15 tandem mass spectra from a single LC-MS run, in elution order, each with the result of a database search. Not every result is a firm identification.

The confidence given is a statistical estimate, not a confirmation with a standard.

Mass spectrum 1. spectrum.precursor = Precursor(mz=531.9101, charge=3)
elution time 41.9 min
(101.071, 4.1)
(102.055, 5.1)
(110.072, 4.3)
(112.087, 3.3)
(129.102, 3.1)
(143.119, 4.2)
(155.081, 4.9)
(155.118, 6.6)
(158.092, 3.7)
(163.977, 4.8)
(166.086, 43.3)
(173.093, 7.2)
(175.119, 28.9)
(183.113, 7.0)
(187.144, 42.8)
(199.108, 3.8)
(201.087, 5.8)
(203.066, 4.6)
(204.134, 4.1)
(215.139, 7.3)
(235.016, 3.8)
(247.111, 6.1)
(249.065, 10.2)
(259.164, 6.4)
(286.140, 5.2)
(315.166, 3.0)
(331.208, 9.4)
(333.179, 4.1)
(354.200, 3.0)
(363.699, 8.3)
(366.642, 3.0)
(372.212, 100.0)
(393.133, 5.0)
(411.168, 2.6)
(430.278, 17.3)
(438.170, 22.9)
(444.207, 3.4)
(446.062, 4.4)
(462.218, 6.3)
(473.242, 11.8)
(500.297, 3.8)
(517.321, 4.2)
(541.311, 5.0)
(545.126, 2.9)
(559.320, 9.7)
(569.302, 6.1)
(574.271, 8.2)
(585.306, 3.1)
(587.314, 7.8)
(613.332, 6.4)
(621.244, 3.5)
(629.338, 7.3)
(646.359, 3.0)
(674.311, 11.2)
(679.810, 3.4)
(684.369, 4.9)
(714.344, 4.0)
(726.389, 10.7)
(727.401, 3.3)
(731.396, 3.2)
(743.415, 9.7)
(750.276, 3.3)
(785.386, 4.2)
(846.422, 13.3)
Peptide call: VM[Oxidation]AESDSDPESVRR
Probability correct: 0.99
Mass error: -1.0 ppm
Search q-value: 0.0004
Order not shown by the fragments: V1-M2, A3-E4, S5-D6, S7-D8, S11-R13
Fragment assignments: y(6)^2 372.212, y(1) 175.119, y(8)^2 473.242, y(12)^2 674.311, y(6)-NH3 726.389, y(6) 743.415, y(6)-NH3^2 363.699, y(10)^2 574.271, y(5)-NH3 629.338, b(2)-CH4SO 183.113, y(4)^2 259.164, b(2) 247.111, int(PESVR) 569.302, immonium E 102.055, y(4) 517.321, y(4)-NH3 500.297, y(1)-NH3 158.092, immonium R-NH3 112.087, y(5) 646.359

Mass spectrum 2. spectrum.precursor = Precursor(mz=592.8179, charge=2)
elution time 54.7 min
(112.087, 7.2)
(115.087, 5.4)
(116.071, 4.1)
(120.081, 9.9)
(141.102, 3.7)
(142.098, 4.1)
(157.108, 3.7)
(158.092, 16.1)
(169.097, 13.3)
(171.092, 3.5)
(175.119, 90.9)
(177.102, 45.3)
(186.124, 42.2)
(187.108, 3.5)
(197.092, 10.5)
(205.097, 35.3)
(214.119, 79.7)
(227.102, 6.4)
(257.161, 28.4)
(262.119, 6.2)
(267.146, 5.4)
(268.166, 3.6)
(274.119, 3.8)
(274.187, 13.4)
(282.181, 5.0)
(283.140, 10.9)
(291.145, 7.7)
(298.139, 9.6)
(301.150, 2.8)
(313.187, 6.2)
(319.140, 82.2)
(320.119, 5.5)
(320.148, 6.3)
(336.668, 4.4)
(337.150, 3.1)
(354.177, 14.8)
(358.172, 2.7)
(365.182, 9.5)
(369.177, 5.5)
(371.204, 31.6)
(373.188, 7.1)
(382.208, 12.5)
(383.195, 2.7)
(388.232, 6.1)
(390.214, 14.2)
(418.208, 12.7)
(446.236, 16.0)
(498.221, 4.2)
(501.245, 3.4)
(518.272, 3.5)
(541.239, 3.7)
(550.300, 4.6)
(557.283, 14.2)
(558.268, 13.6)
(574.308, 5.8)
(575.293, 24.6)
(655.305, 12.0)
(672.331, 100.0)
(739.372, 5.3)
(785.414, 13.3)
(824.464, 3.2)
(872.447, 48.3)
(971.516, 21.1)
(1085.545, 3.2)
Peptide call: VNVSIPEAAER
Probability correct: 0.99
Mass error: +1.3 ppm
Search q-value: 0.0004
Order not shown by the fragments: V1-N2, P6-E7, A8-E10
Fragment assignments: y(6) 672.331, y(1) 175.119, b(2) 214.119, y(8) 872.447, a(2) 186.124, y(9) 971.516, y(1)-NH3 158.092, y(4) 446.236, y(7) 785.414, int(VS-H2O) 169.097, b(4)-H2O 382.208, y(6)-NH3 655.305, int(NVS-H2O) 283.140, b(2)-NH3 197.092, int(PEA) 298.139, immonium R-NH3 112.087, int(PE) 227.102, b(3) 313.187, int(PEAA) 369.177, y(6)^2 336.668, int(PEAAE) 498.221, y(1)-H2O 157.108, int(VS) 187.108, int(NVS) 301.150, y(3)-NH3 358.172, b(4)-NH3 383.195

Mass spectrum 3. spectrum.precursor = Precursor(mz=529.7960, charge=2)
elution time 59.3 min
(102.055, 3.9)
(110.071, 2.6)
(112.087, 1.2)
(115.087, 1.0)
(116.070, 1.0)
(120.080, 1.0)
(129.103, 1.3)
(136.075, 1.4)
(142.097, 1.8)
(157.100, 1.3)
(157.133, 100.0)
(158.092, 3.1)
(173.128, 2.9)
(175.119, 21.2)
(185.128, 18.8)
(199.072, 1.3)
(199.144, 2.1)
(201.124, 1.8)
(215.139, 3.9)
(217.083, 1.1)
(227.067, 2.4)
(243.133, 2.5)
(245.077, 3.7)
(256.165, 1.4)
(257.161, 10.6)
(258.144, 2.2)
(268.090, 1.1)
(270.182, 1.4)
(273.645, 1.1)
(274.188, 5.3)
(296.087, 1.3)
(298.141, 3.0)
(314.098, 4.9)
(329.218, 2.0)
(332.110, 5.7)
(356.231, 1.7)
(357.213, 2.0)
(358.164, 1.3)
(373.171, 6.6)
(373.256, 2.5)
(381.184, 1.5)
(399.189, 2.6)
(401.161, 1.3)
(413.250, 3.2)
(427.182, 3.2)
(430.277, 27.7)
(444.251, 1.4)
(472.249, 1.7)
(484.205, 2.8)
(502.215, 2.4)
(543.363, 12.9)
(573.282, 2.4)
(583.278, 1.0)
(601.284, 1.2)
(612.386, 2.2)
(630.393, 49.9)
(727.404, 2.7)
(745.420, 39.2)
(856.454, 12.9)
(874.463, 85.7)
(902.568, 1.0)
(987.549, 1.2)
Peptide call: AIEDSLGVVR
Probability correct: 0.99
Mass error: +0.6 ppm
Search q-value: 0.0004
Order not shown by the fragments: none
Fragment assignments: a(2) 157.133, y(8) 874.463, y(6) 630.393, y(7) 745.420, y(4) 430.277, y(1) 175.119, b(2) 185.128, y(5) 543.363, y(8)-H2O 856.454, y(2)-NH3 257.161, int(DSLG) 373.171, int(EDS) 332.110, y(2) 274.188, int(EDS-H2O) 314.098, immonium E 102.055, int(IE-CO) 215.139, int(ED) 245.077, y(4)-NH3 413.250, y(1)-NH3 158.092, int(SL-CO) 173.128, y(7)-H2O 727.404, y(3) 373.256, int(IE) 243.133, int(ED-H2O) 227.067, int(SLG) 258.144, y(6)-H2O 612.386, int(VV) 199.144, int(SLGV) 357.213, int(SL) 201.124, y(3)-NH3 356.231, int(GVV) 256.165, int(LGV) 270.182, int(IED) 358.164, y(9) 987.549, immonium R-NH3 112.087, int(ED-CO) 217.083

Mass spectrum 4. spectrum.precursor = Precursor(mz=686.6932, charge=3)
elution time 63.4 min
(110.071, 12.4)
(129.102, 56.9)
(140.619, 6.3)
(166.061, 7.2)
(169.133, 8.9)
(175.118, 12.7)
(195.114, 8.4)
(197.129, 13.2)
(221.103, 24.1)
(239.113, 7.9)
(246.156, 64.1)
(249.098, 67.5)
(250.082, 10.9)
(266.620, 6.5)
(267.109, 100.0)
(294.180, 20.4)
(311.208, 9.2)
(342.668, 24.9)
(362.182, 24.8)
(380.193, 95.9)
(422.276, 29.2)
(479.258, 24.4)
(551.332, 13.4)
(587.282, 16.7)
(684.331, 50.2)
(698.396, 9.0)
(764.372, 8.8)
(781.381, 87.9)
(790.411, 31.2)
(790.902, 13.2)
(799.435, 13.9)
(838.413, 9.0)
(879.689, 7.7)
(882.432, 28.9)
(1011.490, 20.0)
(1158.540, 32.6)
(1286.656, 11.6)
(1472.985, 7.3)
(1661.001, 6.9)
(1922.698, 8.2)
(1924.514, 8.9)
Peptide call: EHLVPPVKFETPPPEDAR
Probability correct: 0.99
Mass error: -0.2 ppm
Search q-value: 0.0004
Order not shown by the fragments: E1-H2, P5-V7, P14-D16
Fragment assignments: b(2) 267.109, b(3) 380.193, y(7) 781.381, b(2)-H2O 249.098, y(2) 246.156, y(6) 684.331, y(10) 1158.540, y(14)^2 790.411, int(PPVK) 422.276, y(8) 882.432, y(6)^2 342.668, b(3)-H2O 362.182, b(4) 479.258, int(VPP) 294.180, y(9) 1011.490, y(5) 587.282, int(VP) 197.129, y(1) 175.118, immonium H 110.071, y(11) 1286.656, int(VP-CO) 169.133, int(PP) 195.114, a(2) 239.113

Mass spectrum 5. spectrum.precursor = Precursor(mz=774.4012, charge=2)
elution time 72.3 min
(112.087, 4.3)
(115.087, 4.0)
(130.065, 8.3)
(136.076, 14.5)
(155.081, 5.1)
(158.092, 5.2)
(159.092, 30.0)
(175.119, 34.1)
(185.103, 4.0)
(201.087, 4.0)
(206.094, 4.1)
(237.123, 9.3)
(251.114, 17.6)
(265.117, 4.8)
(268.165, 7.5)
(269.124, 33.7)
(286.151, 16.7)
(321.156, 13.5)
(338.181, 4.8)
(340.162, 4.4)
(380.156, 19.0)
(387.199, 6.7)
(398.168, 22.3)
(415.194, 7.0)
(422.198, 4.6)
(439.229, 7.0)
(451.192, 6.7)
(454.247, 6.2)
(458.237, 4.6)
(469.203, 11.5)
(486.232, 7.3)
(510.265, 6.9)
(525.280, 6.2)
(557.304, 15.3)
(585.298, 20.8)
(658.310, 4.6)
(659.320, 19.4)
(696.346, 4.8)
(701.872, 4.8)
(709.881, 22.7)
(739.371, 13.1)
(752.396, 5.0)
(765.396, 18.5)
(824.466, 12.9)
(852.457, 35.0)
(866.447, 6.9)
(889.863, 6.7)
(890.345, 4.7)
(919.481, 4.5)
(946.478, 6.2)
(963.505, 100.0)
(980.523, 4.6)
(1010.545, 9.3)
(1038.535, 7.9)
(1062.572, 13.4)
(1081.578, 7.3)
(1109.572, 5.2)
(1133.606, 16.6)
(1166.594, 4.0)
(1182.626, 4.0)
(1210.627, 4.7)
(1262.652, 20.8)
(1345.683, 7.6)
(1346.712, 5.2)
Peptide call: EREAVPGLWATYR
Probability correct: 0.99
Mass error: -0.9 ppm
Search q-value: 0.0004
Order not shown by the fragments: none
Fragment assignments: y(8) 963.505, b(8) 852.457, y(1) 175.119, b(2)-NH3 269.124, immonium W 159.092, y(12)^2 709.881, b(3)-NH3 398.168, y(11) 1262.652, b(5) 585.298, precursor-H2O^2 765.396, b(2) 286.151, y(10) 1133.606, a(5) 557.304, immonium Y 136.076, y(2)-NH3 321.156, y(9) 1062.572, b(7) 739.371, a(8) 824.466, b(4)-NH3 469.203, a(9) 1010.545, int(TY-CO) 237.123, b(9) 1038.535, int(AVP) 268.165, a(10) 1081.578, b(4) 486.232, b(3) 415.194, y(3) 439.229, y(4) 510.265, y(7) 866.447, a(3) 387.199, int(PGLWA) 525.280, int(PGLW) 454.247, y(8)-NH3 946.478, b(10) 1109.572, y(1)-NH3 158.092, int(PG) 155.081, y(2) 338.181, y(5) 696.346, int(TY) 265.117, b(11) 1210.627, y(3)-NH3 422.198, a(4) 458.237, immonium R-NH3 112.087, int(EA) 201.087, a(11) 1182.626

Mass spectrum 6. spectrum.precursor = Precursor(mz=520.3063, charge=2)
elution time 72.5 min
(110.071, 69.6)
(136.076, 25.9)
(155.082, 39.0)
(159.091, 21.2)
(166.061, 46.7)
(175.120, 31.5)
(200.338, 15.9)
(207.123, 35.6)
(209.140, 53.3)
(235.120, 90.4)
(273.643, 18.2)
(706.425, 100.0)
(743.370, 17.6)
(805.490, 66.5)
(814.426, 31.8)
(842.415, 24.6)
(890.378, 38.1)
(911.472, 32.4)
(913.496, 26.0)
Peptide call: PHVATVFLR
Probability correct: 0.90
Mass error: +0.6 ppm
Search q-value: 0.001
Order not shown by the fragments: P1-H2, A4-L8
Fragment assignments: y(6) 706.425, b(2) 235.120, immonium H 110.071, y(7) 805.490, a(2) 207.123, y(1) 175.120

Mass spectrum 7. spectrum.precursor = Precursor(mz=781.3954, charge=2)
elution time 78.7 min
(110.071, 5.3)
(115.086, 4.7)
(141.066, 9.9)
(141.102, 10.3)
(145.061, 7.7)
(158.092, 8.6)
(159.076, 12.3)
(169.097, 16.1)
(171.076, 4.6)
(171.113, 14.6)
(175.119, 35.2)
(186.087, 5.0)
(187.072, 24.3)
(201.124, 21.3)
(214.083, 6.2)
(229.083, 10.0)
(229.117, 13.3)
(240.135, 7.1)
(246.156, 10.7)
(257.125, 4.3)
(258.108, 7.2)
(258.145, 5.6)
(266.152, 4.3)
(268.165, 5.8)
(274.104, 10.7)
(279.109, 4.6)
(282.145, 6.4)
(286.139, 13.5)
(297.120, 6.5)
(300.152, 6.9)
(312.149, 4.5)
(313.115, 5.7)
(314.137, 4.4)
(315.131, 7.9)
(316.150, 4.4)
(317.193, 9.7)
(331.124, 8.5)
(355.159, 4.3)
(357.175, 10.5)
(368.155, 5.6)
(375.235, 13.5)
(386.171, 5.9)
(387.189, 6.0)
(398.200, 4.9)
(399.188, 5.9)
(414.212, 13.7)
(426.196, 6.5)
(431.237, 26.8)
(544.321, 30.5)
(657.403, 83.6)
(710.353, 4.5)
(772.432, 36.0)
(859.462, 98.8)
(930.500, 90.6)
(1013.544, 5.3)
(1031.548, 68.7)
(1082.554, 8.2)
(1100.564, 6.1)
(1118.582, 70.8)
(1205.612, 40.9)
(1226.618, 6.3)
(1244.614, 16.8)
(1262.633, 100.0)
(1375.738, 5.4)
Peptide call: ADIGSSTASDIINAAR
Probability correct: 0.99
Mass error: +1.2 ppm
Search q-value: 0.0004
Order not shown by the fragments: A1-D2
Fragment assignments: y(13) 1262.633, y(8) 859.462, y(9) 930.500, y(6) 657.403, y(11) 1118.582, y(10) 1031.548, y(12) 1205.612, y(7) 772.432, y(1) 175.119, y(5) 544.321, y(4) 431.237, b(2) 187.072, int(DI-CO) 201.124, y(13)-H2O 1244.614, int(IG) 171.113, y(4)-NH3 414.212, int(DIG) 286.139, int(DI) 229.117, a(2) 159.076, y(2) 246.156, int(ASD) 274.104, b(4) 357.175, y(3) 317.193, y(1)-NH3 158.092, int(GS) 145.061, int(IGS-H2O) 240.135, b(3) 300.152, b(5)-H2O 426.196, b(3)-H2O 282.145, y(11)-H2O 1100.564, int(ASDI) 387.189, int(IGS) 258.145, y(10)-H2O 1013.544, int(NA) 186.087, int(SDI) 316.150, int(NAA) 257.125

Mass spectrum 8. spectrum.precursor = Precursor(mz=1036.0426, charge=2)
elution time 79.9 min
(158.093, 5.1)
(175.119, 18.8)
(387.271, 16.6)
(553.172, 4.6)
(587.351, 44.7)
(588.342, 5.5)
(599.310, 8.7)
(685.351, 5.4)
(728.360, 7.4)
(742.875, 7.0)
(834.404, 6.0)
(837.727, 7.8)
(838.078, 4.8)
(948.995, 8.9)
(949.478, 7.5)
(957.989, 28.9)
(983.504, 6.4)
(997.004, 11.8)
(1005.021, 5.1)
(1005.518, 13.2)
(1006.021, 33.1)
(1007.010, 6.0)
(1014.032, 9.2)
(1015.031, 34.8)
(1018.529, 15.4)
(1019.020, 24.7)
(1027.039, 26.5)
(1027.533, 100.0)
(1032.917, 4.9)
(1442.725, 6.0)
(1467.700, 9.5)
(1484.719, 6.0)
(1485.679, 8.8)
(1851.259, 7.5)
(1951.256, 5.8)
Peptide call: RELAEEVGVRETDAELVR
Probability correct: 0.90
Mass error: +0.0 ppm
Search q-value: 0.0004
Order not shown by the fragments: E2-E5, V7-V9, R10-T12, A14-E15, L16-V17
Fragment assignments: precursor-NH3^2 1027.533, y(5) 587.351, y(17)^2 957.989, precursor-H2O^2 1027.039, y(1) 175.119, y(3) 387.271, b(13)-NH3 1467.700, b(17)^2 948.995, b(5) 599.310, y(17)-NH3^2 949.478, b(6) 728.360, b(13)^2 742.875, b(9) 983.504, b(15)-NH3^2 834.404, b(13) 1484.719, b(12)^2 685.351, y(1)-NH3 158.093

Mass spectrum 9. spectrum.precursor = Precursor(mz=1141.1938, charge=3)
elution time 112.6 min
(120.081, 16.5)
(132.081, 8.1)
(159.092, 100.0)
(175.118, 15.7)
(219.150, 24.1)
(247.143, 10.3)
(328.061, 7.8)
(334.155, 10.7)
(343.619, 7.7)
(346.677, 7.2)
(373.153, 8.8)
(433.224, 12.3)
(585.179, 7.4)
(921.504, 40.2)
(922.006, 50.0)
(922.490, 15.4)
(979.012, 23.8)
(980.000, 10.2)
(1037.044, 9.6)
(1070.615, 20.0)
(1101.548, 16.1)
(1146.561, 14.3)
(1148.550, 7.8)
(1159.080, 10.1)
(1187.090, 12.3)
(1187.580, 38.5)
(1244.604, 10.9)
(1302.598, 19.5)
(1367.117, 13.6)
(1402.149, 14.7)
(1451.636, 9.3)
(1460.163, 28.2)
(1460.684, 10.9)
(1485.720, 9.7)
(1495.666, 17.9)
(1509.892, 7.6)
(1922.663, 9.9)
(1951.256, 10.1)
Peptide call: VFWADAEDDGDEDDSSAAGIERPLVVTESVAR
Probability correct: 0.90
Mass error: +0.1 ppm
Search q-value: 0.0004
Order not shown by the fragments: V1-F2, A4-D5, A6-D8, G10-D13, S15-R22, P23-E28, S29-A31
Fragment assignments: immonium W 159.092, y(18)^2+i 922.006, y(18)^2 921.504, a(2) 219.150, y(19)^2 979.012, y(10) 1070.615, b(28)^2 1495.666, immonium F 120.081, y(1) 175.118, y(27)^2 1402.149, y(23)^2 1187.090, b(3) 433.224, y(24)^2 1244.604, int(FW) 334.155, b(2) 247.143, int(WAD) 373.153

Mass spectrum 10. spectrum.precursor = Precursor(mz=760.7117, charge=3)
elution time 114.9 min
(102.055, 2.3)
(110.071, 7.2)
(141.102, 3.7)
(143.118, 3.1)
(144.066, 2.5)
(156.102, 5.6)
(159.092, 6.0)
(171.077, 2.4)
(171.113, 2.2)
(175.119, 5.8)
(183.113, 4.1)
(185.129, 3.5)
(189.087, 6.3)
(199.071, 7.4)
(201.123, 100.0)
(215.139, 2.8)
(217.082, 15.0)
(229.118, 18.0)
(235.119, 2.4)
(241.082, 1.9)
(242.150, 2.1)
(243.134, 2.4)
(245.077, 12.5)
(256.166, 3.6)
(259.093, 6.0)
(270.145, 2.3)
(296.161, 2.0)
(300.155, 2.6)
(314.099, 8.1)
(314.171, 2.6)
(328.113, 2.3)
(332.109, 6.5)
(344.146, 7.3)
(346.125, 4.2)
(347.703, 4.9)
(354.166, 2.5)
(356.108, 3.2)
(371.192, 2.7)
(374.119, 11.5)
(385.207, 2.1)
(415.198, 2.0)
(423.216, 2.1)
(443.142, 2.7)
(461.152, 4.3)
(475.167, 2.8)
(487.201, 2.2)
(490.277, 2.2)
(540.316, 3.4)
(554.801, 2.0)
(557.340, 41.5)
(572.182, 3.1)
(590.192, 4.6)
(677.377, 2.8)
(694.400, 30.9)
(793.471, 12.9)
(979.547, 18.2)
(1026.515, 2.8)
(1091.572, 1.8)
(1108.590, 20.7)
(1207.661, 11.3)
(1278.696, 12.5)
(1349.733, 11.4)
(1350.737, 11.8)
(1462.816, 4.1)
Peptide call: DIDTDEELAAVEWVHPTAIR
Probability correct: 0.99
Mass error: +2.8 ppm
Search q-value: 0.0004
Order not shown by the fragments: D1-I2, T4-E7, P16-I19
Fragment assignments: a(2) 201.123, y(5) 557.340, y(6) 694.400, y(9) 1108.590, y(8) 979.547, b(2) 229.118, int(DT) 217.082, y(7) 793.471, int(DE) 245.077, y(11) 1278.696, y(12)+i 1350.737, int(DEE) 374.119, y(12) 1349.733, y(10) 1207.661, int(DTD-H2O) 314.099, int(DT-H2O) 199.071, b(3) 344.146, immonium H 110.071, int(DTD) 332.109, int(DT-CO) 189.087, int(EE) 259.093, immonium W 159.092, y(1) 175.119, y(6)^2 347.703, int(DTDE) 461.152, int(TDE) 346.125, y(13) 1462.816, int(LAA) 256.166, int(LA) 185.129, y(5)-NH3 540.316, int(DEE-H2O) 356.108, int(AV-CO) 143.118, int(TDEE) 475.167, y(6)-NH3 677.377, y(18)^2 1026.515, int(EL-CO) 215.139, int(AAVE) 371.192, int(AVE) 300.155, int(ELA) 314.171, int(HP) 235.119, int(EL) 243.134, immonium E 102.055, int(PTA) 270.145, int(TDE-H2O) 328.113, int(AV) 171.113, int(DEEL) 487.201, y(8)^2 490.277, int(WVH) 423.216, int(AAV) 242.150, int(ELAA) 385.207, int(VEW) 415.198, y(9)^2 554.801, int(ELA-H2O) 296.161, int(EE-H2O) 241.082, y(9)-NH3 1091.572

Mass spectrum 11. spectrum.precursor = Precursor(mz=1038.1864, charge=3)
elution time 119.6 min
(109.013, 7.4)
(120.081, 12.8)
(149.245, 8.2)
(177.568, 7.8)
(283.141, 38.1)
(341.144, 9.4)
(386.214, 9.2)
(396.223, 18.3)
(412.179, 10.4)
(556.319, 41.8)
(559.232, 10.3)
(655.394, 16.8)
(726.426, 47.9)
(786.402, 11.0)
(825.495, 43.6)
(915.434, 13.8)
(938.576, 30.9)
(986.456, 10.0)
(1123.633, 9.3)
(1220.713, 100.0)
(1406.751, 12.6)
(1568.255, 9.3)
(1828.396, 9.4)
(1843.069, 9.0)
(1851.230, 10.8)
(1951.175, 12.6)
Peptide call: EQTAEKVEATIEDFDGEPGQLVAVGLGPGR
Probability correct: 0.90
Mass error: +0.4 ppm
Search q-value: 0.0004
Order not shown by the fragments: E1-E5, K6-V7, A9-D15, G16-E17, P18-Q20, G25-L26, G27-R30
Fragment assignments: y(13) 1220.713, y(8) 726.426, y(9) 825.495, y(6) 556.319, int(PGQ) 283.141, y(10) 938.576, int(PGQL) 396.223, y(7) 655.394, b(8) 915.434, immonium F 120.081, y(15) 1406.751, b(7) 786.402, b(4)-H2O 412.179, b(5) 559.232, b(18)-H2O^2 986.456, b(3)-H2O 341.144, y(4) 386.214

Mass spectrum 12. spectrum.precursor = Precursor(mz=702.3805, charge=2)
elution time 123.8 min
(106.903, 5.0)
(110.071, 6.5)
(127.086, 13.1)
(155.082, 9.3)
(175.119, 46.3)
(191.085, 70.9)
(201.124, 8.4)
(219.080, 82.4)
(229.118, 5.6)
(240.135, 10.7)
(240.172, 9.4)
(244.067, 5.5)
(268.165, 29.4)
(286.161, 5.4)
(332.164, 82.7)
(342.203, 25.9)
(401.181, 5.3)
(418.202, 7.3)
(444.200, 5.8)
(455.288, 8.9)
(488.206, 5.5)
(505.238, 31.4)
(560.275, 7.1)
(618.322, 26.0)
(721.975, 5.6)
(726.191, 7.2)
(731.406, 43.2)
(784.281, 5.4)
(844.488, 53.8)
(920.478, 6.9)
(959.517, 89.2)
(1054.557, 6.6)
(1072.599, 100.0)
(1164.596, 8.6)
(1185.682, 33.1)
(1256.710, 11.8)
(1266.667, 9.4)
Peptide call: M[Oxidation]ALLDILLSQDR
Probability correct: 0.99
Mass error: -1.8 ppm
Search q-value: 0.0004
Order not shown by the fragments: Q10-D11
Fragment assignments: y(9) 1072.599, y(8) 959.517, b(3) 332.164, b(2) 219.080, a(2) 191.085, y(7) 844.488, y(1) 175.119, y(6) 731.406, y(10) 1185.682, y(4) 505.238, b(3)-CH4SO 268.165, y(5) 618.322, int(LLD) 342.203, y(11) 1256.710, b(2)-CH4SO 155.082, int(LLDI) 455.288, int(LS) 201.124, y(3) 418.202, b(5) 560.275, int(LD) 229.118, y(4)-NH3 488.206, y(3)-NH3 401.181

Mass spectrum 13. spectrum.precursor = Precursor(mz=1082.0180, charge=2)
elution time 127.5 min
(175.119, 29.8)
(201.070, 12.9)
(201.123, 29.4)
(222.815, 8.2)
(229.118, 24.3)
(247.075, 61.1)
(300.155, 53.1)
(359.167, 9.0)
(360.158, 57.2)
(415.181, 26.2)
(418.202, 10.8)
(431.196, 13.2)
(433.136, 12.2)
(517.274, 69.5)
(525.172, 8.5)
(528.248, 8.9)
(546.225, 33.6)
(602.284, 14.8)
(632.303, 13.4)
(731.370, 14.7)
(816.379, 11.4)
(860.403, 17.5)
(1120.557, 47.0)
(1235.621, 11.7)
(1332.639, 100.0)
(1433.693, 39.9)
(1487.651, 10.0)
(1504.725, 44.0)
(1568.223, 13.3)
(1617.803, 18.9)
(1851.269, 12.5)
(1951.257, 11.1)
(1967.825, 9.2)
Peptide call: MDIADIATPDFIEVDVNER
Probability correct: 0.99
Mass error: +0.6 ppm
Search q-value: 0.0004
Order not shown by the fragments: M1-D2, P9-D10, F11-I12, N17-E18
Fragment assignments: y(11) 1332.639, y(4) 517.274, b(2) 247.075, b(3) 360.158, int(DIA) 300.155, y(9) 1120.557, y(13) 1504.725, y(12) 1433.693, b(5) 546.225, y(1) 175.119, int(DI-CO) 201.123, int(DIAD) 415.181, int(DI) 229.118, y(14) 1617.803, y(7) 860.403, int(PDFIE) 602.284, y(6) 731.370, y(5) 632.303, b(4) 431.196, y(3) 418.202

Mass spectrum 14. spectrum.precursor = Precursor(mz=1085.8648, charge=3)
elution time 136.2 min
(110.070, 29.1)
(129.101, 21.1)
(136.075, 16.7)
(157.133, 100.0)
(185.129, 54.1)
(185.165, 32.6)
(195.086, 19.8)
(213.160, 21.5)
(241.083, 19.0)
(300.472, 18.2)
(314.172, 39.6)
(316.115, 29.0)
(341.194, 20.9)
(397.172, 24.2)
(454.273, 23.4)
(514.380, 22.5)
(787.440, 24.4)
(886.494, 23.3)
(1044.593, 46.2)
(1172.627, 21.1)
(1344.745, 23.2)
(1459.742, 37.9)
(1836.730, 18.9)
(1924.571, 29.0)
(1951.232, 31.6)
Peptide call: AIEEGVAYLDAHEAVEDAEAGASAVFSVLGHK
Probability correct: 0.60
Alternative assignments: another sequence or form, 0.40
Fragment assignments: a(2) 157.133, b(2) 185.129, y(10) 1044.593, b(3) 314.172, int(VL-CO) 185.165, immonium H 110.070, int(EEG) 316.115, y(7) 787.440, y(4) 454.273, int(VL) 213.160, y(12) 1172.627, y(1)-H2O 129.101, y(3) 341.194, int(GH) 195.086, immonium Y 136.075

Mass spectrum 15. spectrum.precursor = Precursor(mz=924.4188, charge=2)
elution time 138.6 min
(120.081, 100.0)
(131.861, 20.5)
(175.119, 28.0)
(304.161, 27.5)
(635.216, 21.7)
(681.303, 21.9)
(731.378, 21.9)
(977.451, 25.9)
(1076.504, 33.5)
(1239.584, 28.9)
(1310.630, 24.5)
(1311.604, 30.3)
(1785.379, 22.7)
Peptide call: GGFEFAYVMDNLAEER
Probability correct: 0.90
Mass error: +1.9 ppm
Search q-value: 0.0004
Order not shown by the fragments: G1-F5, M9-D10, N11-E14
Fragment assignments: immonium F 120.081, y(9) 1076.504, y(10) 1239.584, y(1) 175.119, y(2) 304.161, y(8) 977.451, y(11) 1310.630, y(6) 731.378

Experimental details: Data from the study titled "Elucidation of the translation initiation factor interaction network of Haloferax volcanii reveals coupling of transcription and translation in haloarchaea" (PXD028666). Organism(s): Haloferax volcanii. Conditions of this sample: material: cytoplasmic extract, nickel affinity eluate; extract: His6-tag co-affinity isolation, tryptic digest. Proteins were digested with trypsin. Instrument used: LTQ Orbitrap Velos. Fragmentation used: HCD.